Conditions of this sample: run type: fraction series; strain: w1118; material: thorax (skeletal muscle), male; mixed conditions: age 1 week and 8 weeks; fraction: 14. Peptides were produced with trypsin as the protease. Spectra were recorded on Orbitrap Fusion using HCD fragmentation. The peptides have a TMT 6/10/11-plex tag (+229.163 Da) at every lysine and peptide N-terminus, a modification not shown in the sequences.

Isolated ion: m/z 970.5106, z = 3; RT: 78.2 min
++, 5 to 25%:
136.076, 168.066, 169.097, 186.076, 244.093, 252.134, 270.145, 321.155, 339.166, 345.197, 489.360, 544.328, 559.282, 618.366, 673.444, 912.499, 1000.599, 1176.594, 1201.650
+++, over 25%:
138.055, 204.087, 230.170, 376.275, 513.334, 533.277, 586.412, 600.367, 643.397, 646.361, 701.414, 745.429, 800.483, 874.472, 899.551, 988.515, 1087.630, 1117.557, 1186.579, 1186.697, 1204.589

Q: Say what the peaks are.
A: 376.28: y1, 513.33: y2, 600.37: y3, 701.41: y4, 800.48: y5, 899.55: y6, 1000.60: y7, 1087.63: y8, 1186.70: y9, 345.20: b1, 533.28: b3, 646.36: b4, 745.43: b5, 874.47: b6, 988.52: b7, 1117.56: b8, 1204.59: b9, 1186.58: b9-H2O, 618.37: a4, 1176.59: a9, 169.10: internal PA, 244.09: internal EN, 252.13: internal PAT-H2O, 270.15: internal PAT, 136.08: Y immonium, 230.17: cleaved tag

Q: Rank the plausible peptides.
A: DTSIVENESPATSYVSTVVTSHK
Match probability: 99%
Other candidates: none in contention